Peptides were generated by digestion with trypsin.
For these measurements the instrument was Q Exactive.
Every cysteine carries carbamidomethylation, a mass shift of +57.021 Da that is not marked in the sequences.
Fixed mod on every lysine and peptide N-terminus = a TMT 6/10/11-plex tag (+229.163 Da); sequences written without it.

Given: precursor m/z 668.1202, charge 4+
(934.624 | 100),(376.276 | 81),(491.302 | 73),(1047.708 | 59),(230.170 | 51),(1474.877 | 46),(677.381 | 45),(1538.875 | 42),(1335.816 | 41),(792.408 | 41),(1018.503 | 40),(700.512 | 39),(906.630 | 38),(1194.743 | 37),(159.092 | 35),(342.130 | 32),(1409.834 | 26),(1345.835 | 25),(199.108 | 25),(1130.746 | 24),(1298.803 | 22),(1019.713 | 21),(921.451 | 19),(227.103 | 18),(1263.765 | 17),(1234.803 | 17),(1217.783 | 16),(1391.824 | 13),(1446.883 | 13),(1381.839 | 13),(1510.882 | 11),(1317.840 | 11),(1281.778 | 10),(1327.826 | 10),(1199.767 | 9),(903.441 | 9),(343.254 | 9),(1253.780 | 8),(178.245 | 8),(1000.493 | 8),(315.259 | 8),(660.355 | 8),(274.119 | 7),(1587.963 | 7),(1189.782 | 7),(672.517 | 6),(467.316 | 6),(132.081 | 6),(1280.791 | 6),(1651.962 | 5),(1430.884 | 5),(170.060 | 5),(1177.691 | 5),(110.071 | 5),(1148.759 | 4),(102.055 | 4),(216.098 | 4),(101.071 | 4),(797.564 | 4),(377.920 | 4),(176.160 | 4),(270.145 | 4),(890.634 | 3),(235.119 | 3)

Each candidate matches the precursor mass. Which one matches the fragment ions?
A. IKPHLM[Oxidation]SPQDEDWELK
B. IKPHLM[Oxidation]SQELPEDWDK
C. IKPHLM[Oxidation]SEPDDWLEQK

Answer: B
Matched b and y fragment ions: 8 for A, 16 for B and 8 for C.

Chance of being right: 0.99
Fragment assignments:
b4 934.624
y1 376.276
y2 491.302
b5 1047.708
cleaved tag 230.170
b9-CH4SO 1474.877
y3 677.381
b9 1538.875
y4 792.408
y6 1018.503
b2 700.512
a4 906.630
b6 1194.743
immonium W 159.092
internal PED 342.130
b8 1409.834
b8-CH4SO 1345.835
internal PE-CO 199.108
b6-CH4SO 1130.746
a5 1019.713
y5 921.451
internal PE 227.103
b7-H2O 1263.765
b7-CH4SO 1217.783
b8-H2O 1391.824
a8 1381.839
a9 1510.882
b7 1281.778
y5-H2O 903.441
b1 343.254
a7 1253.780
y6-H2O 1000.493
a1 315.259
y3-NH3 660.355
b10-CH4SO 1587.963
a2 672.517
b10 1651.962
immonium H 110.071
immonium E 102.055
internal SQ 216.098
immonium Q 101.071
b3 797.564
internal PH 235.119